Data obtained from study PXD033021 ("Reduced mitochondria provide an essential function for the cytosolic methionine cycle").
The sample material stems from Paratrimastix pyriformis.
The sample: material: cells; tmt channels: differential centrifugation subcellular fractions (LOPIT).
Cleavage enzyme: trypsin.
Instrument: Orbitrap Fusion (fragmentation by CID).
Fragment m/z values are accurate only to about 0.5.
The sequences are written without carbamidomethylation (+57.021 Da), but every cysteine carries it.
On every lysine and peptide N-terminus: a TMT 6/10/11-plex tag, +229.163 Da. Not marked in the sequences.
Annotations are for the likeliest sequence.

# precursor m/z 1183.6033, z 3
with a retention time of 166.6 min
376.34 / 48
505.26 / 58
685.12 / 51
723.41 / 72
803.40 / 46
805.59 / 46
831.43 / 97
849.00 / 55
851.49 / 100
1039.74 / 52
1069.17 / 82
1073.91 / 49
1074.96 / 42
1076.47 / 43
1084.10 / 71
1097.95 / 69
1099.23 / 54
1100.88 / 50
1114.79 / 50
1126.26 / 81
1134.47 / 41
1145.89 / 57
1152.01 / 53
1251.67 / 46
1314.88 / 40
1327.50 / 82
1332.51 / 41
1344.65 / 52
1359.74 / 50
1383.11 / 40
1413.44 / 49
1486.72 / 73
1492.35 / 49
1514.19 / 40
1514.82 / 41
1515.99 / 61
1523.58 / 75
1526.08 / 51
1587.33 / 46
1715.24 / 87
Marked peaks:
m/z 851.49: y5
m/z 831.43: b6
m/z 723.41: y4
m/z 505.26: y2
m/z 849.00: b15-H2O++
m/z 1344.65: y9
m/z 1359.74: y22++
m/z 1114.79: b9
m/z 376.34: y1
m/z 1587.33: b27++
m/z 1514.82: b13
m/z 1314.88: b11
Call: GVQVAFPSVISSISLSDCQDCAFQAFEK 0.90
Error: +4.2 ppm | Share of listed intensity explained: 31% | Bond coverage: 9 of 27 | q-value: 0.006 | Organism: Paratrimastix pyriformis | Residues the ladder does not order: G1-F6, P7-V9, I10-S11, S12-I13, S14-Q19, D20-F23, A25-F26